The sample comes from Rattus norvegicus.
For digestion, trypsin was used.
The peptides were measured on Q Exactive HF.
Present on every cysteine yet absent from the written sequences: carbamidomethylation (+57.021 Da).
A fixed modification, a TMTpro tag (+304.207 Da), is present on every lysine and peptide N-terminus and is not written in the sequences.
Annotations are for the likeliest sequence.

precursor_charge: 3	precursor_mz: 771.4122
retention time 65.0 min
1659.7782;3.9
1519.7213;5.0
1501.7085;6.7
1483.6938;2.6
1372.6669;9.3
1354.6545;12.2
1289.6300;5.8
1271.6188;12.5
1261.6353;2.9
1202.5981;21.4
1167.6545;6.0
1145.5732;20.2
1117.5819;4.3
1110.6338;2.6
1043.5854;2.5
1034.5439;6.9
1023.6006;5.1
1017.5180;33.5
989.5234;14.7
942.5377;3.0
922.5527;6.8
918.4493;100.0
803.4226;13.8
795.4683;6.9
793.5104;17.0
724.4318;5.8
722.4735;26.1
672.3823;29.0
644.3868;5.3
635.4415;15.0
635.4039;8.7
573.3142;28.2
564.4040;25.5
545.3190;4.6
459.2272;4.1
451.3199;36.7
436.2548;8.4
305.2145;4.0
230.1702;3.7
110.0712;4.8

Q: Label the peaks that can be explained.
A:
| m/z | ion |
|---|---|
| 451.3199 | y_1 +K |
| 564.4040 | y_2 +I |
| 635.4415 | y_3 +A |
| 722.4735 | y_4 +S |
| 793.5104 | y_5 +A |
| 922.5527 | y_6 +E |
| 1023.6006 | y_7 +T |
| 1110.6338 | y_8 +S |
| 1167.6545 | y_9 +G |
| 436.2548 | b_1 +M |
| 573.3142 | b_2 +H |
| 672.3823 | b_3 +V |
| 803.4226 | b_4 +M |
| 918.4493 | b_5 +D |
| 1017.5180 | b_6 +V |
| 1145.5732 | b_7 +Q |
| 1202.5981 | b_8 +G |
| 1289.6300 | b_9 +S |
| 1519.7213 | b_11 +TE |
| 1271.6188 | b_9-18 |
| 1372.6669 | b_10-18 |
| 1501.7085 | b_11-18 |
| 1659.7782 | b_13-18 |
| 545.3190 | a_2 |
| 644.3868 | a_3 |
| 989.5234 | a_6 |
| 1117.5819 | a_7 |
| 1261.6353 | a_9 |
| 110.0712 | immonium H |
| 305.2145 | intact tag |

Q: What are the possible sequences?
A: MHVMDVQGSTEASAIK
Estimated confidence: 0.99